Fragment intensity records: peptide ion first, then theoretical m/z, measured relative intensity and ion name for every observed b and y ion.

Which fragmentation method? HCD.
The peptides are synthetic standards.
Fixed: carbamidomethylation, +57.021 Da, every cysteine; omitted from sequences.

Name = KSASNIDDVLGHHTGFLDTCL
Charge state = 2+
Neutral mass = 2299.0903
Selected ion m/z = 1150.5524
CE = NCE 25
m/z 716.357 I 40 b7
m/z 831.384 I 20 b8
m/z 896.952 I 40 b17(2+)
m/z 954.466 I 100 b18(2+)
m/z 1004.990 I 40 b19(2+)
m/z 1043.537 I 20 b10
m/z 1063.488 I 20 y9
m/z 1085.005 I 40 b20(2+)
m/z 1086.505 I 40 y20(2+)

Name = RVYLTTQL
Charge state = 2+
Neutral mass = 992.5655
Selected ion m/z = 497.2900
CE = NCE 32
m/z 132.102 I 44 y1
m/z 256.177 I 7 b2
m/z 260.160 I 15 y2
m/z 317.190 I 3 b5(2+)
m/z 361.208 I 5 y3
m/z 419.240 I 72 b3
m/z 532.324 I 99 b4
m/z 633.372 I 100 b5
m/z 734.420 I 70 b6
m/z 862.478 I 57 b7

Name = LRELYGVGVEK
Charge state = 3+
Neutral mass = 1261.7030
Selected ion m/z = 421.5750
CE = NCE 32
m/z 147.113 I 30 y1
m/z 200.121 I 2 b3(2+)
m/z 266.160 I 2 y5(2+)
m/z 270.192 I 12 b2
m/z 276.155 I 39 y2
m/z 375.224 I 10 y3
m/z 399.235 I 51 b3
m/z 432.245 I 100 y4
m/z 512.319 I 82 b4
m/z 531.314 I 14 y5
m/z 575.317 I 1 y10(2+)
m/z 588.335 I 53 y6
m/z 675.382 I 12 b5
m/z 732.404 I 71 b6
m/z 751.398 I 5 y7
m/z 888.494 I 2 b8

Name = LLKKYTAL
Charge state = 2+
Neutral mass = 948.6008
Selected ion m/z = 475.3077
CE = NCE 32
m/z 132.102 I 37 y1
m/z 203.139 I 24 y2
m/z 227.175 I 21 b2
m/z 242.186 I 7 b4(2+)
m/z 304.187 I 3 y3
m/z 355.270 I 1 b3
m/z 362.224 I 12 y6(2+)
m/z 374.242 I 3 b6(2+)
m/z 409.760 I 9 b7(2+)
m/z 418.766 I 40 y7(2+)
m/z 467.250 I 5 y4
m/z 483.365 I 4 b4
m/z 595.345 I 34 y5
m/z 646.429 I 8 b5
m/z 723.440 I 100 y6
m/z 747.476 I 8 b6
m/z 818.513 I 16 b7
m/z 836.524 I 30 y7

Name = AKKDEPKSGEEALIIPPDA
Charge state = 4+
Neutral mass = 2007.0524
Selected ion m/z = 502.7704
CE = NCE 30
m/z 200.139 I 6 b2
m/z 205.082 I 8 y2
m/z 302.135 I 17 y3
m/z 328.234 I 2 b3
m/z 399.187 I 84 y4
m/z 400.535 I 5 b11(3+)
m/z 424.214 I 5 b12(3+)
m/z 443.261 I 3 b4
m/z 461.909 I 3 b13(3+)
m/z 512.271 I 5 y5
m/z 535.777 I 6 b10(2+)
m/z 572.304 I 12 b5
m/z 600.299 I 22 b11(2+)
m/z 625.356 I 2 y6
m/z 635.817 I 73 b12(2+)
m/z 640.342 I 1 b18(3+)
m/z 669.357 I 2 b6
m/z 670.359 I 3 y13(2+)
m/z 692.359 I 100 b13(2+)
m/z 748.901 I 68 b14(2+)
m/z 797.452 I 3 b7
m/z 805.443 I 18 b15(2+)
m/z 1270.627 I 2 b12
m/z 1383.711 I 2 b13

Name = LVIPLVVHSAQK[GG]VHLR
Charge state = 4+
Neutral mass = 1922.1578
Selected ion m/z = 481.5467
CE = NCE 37
m/z 175.119 I 35 y1
m/z 213.135 I 5 y3(2+)
m/z 213.160 I 100 b2
m/z 288.203 I 25 y2
m/z 397.223 I 8 y9(3+)
m/z 425.262 I 46 y3
m/z 463.269 I 9 y11(3+)
m/z 500.963 I 8 y12(3+)
m/z 524.330 I 30 y4
m/z 526.802 I 17 y8(2+)
m/z 533.314 I 29 y13(3+)
m/z 595.331 I 94 y9(2+)
m/z 644.865 I 46 y10(2+)
m/z 694.399 I 54 y11(2+)
m/z 750.942 I 38 y12(2+)
m/z 766.468 I 26 y5
m/z 799.468 I 16 y13(2+)
m/z 894.527 I 31 y6
m/z 965.564 I 45 y7
m/z 1052.596 I 100 y8
m/z 1189.655 I 36 y9